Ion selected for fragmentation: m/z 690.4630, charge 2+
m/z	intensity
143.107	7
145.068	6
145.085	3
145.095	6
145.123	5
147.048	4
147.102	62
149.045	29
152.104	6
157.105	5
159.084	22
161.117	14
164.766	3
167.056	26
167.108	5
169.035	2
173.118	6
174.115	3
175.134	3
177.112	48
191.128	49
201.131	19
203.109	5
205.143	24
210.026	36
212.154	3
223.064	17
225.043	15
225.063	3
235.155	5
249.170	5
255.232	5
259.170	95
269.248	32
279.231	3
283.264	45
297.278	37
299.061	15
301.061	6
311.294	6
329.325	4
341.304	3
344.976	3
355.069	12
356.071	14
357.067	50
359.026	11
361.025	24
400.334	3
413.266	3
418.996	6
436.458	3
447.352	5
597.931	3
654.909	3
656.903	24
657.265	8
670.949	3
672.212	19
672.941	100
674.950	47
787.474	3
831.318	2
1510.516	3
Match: not identified

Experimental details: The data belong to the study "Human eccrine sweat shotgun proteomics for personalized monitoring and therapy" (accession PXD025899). Sample species: Homo sapiens. Recorded for this sample: material: eccrine sweat; clinical group: healthy. Digestion: trypsin. Tandem mass spectra were obtained on Q Exactive Plus. Where isotope peaks gave a fragment's charge, it was converted to its singly charged m/z.